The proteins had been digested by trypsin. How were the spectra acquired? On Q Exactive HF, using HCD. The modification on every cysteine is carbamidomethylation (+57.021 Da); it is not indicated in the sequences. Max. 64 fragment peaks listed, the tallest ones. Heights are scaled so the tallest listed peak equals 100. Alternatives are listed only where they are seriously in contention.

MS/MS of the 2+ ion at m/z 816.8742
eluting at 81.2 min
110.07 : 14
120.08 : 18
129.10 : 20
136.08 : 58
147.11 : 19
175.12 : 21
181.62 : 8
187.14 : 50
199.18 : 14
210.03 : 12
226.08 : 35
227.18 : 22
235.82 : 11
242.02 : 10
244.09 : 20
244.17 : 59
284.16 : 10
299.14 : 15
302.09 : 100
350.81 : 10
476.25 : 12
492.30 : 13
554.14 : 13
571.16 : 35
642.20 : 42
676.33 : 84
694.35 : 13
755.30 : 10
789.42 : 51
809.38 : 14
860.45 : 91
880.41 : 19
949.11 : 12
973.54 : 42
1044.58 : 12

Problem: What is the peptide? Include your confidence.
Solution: ENDDDALAIAETMPK (99%)

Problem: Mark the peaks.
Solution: 147.11 y1+, 244.17 y2+, 476.25 y4+, 676.33 y6+, 789.42 y7+, 860.45 y8+, 973.54 y9+, 1044.58 y10+, 244.09 b2+, 129.10 y1-H2O+, 226.08 b2-H2O+, 571.16 b5-H2O+, 642.20 b6-H2O+

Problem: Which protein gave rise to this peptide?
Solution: F-box protein SKIP19 (SKIP19, Q9M0U9), residues 179 to 193; number of other genes with the same peptide: 2.

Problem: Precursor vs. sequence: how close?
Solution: By calculation the m/z is 816.8747, which means an error of -0.6 ppm.

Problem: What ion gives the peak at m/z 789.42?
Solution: m/z: 789.42 | Ion: y7+ | Description: the last 7 residues (IAETMPK), charge 1+

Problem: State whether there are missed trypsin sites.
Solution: The peptide contains none.